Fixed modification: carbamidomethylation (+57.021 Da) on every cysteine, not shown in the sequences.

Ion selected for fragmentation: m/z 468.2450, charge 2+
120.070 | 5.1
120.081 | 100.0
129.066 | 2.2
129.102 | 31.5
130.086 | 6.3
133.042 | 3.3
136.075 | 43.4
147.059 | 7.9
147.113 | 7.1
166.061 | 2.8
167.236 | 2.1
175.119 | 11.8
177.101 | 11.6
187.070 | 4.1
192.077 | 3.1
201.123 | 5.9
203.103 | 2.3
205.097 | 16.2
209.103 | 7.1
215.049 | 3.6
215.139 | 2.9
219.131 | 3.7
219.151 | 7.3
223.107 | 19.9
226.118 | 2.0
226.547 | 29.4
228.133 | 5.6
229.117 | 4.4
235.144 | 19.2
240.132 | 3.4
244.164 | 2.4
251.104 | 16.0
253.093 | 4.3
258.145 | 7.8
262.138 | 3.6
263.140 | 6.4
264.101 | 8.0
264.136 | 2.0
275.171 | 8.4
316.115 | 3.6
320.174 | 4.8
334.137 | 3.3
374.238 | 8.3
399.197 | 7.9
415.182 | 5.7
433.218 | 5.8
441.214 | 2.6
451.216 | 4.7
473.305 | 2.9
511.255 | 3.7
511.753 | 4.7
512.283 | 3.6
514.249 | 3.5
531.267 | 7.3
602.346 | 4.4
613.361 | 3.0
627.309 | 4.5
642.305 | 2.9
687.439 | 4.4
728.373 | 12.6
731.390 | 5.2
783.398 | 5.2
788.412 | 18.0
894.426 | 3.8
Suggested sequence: FGEEVVQK
Confidence: 99%
Precursor error: -0.6 ppm; Explained intensity: 42%; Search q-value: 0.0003
Peak labels: 120.081 imm(F); 129.102 y1-H2O; 130.086 y1-NH3; 147.113 y1; 177.101 a2; 205.097 b2; 258.145 y2-NH3; 275.171 y2; 316.115 int GEE; 334.137 b3; 374.238 y3; 415.182 int GEEV; 473.305 y4; 602.346 y5; 731.390 y6; 788.412 y7

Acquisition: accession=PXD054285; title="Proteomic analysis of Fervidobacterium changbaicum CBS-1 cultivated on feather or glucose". The sample comes from Fervidobacterium changbaicum. Sample conditions: strain: CBS-1; genome: CP026721. Proteins were subjected to digestion with trypsin. These spectra were measured on Orbitrap Exploris 480.